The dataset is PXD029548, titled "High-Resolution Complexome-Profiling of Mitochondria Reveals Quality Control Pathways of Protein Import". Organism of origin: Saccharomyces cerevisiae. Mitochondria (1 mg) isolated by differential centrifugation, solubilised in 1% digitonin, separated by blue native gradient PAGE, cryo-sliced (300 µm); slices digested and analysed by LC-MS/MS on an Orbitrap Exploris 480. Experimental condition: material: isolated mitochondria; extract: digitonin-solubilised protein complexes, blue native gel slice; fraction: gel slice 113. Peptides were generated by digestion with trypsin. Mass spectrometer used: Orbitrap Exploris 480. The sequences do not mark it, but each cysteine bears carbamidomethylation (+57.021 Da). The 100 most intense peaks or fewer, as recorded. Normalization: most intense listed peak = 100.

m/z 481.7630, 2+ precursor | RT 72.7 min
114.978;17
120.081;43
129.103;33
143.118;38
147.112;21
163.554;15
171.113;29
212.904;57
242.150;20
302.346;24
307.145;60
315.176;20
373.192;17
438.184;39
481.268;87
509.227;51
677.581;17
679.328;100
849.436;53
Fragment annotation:
* 679.33 = y6
* 307.15 = y2
* 849.44 = y8
* 509.23 = y4
* 438.18 = y3
* 143.12 = a2
* 129.10 = y1-H2O
* 171.11 = b2
* 147.11 = y1
* 242.15 = internal-GLA
* 373.19 = internal-GLAM
Top hit: LGIGLAMCK (prob. 99%)
PTMs: only the fixed ones
Chemical formula: C41H75N11O11S2
Monoisotopic mass: 961.5089 Da
Intensity explained: 62%
Source protein: [Pyruvate dehydrogenase (acetyl-transferring)] kinase 2, mitochondrial (PKP2, P53170)
Position in protein: 442-450
Order taken from the database: G4-L5